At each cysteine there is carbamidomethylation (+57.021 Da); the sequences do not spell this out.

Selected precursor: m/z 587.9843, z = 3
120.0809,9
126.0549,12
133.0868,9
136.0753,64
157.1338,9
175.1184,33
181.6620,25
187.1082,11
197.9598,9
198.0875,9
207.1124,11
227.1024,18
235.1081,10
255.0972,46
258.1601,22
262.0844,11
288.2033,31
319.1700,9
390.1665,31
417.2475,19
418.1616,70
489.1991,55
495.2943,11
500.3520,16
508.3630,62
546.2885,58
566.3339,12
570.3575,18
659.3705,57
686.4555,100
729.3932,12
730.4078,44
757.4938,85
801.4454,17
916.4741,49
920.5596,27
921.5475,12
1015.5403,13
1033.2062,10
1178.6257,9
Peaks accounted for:
m/z 175.1184: y1
m/z 288.2033: y2
m/z 417.2475: y3
m/z 546.2885: y4
m/z 659.3705: y5
m/z 730.4078: y6
m/z 801.4454: y7
m/z 916.4741: y8
m/z 1015.5403: y9
m/z 495.2943: b6-18
m/z 566.3339: b7-18
m/z 729.3932: b8-18
m/z 136.0753: Imm-Y
Interpretation: AGALTVAYVDAALEELR (near certain, 99%)
PTMs: none; Chemical formula: C78H128N20O26; Error: +0.1 ppm; Intensity explained: 37%; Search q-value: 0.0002; Protein: Ribonuclease VapC3 (vapC3, P9WFB7); Position in protein: 62-78; Taxon: Mycobacterium tuberculosis

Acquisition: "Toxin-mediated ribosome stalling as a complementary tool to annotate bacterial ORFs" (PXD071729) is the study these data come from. Sample from Mycobacterium tuberculosis H37Rv. Digestion was done with trypsin. The mass spectrometer used for acquisition was Orbitrap Eclipse.